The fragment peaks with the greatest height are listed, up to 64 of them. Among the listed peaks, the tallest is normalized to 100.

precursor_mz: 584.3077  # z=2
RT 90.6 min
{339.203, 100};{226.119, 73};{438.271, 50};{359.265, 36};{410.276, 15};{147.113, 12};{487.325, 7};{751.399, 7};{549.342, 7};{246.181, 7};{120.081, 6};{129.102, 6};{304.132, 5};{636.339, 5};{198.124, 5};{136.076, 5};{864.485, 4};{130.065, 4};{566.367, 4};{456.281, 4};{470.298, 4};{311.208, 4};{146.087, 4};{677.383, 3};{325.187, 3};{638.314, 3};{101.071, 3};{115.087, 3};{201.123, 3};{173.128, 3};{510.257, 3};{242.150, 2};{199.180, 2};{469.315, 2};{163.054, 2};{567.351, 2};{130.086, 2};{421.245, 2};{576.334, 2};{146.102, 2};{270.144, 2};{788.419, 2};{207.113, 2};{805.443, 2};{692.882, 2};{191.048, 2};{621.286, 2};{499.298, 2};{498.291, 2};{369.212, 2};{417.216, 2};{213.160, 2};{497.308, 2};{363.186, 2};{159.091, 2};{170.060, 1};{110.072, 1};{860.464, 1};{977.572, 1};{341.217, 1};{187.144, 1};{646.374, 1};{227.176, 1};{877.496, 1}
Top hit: SCLLLQFTDK [high]
PTMs: none | Monoisotopic mass: 1166.6005 Da | Mass error: +0.3 ppm | Backbone bonds with an ion: 7 of 9 | Order not shown by the fragments: S1-C2, T8-D9
Peak labels: 101.07 Q immonium | 120.08 F immonium | 129.10 y1-H2O | 130.09 y1-NH3 | 147.11 y1 | 163.05 a2 | 191.05 b2 | 304.13 b3 | 363.19 y3 | 417.22 b4 | 510.26 y4 | 621.29 y5-NH3 | 638.31 y5 | 751.40 y6 | 864.49 y7 | 977.57 y8

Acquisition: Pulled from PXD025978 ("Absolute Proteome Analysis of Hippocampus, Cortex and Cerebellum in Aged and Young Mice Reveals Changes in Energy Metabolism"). The material is from Mus musculus. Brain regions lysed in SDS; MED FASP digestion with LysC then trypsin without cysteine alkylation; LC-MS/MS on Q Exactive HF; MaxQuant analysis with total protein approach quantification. Recorded for this sample: strain: C57BL/10J; extract: SDS lysate, MED FASP LysC and trypsin digest. The sample was digested using trypsin. Instrument: Q Exactive HF (fragmentation by HCD).